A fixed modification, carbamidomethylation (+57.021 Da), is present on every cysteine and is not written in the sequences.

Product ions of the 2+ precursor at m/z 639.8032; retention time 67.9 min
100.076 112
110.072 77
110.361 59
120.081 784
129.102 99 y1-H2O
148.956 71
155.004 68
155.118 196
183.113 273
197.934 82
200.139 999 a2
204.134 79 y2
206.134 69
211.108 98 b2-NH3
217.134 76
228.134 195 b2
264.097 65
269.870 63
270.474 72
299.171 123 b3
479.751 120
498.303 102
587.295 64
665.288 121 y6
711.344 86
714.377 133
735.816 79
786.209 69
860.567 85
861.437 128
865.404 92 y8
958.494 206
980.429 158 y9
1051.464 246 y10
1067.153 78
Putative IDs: {"NLADSINSEMGK": "probable, 90%"}
Modifications: none
Elemental formula: C51H87N15O21S
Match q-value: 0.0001
Protein: Phenylalanine-4-hydroxylase (PAH, A0A671WT04)
Stretches of unproven order: N1-L2, S5-I6, N7-M10, G11-K12
Further peaks fit a co-eluting peptide: ATFPFSEHLTK/2 at m/z 639.33, with y4 (498.30), y6 (714.38), y7 (861.44), y8 (958.49)

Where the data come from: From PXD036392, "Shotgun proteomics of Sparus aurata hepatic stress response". Biological source: Sparus aurata. The protease used was trypsin. Mass spectrometer used: Q Exactive.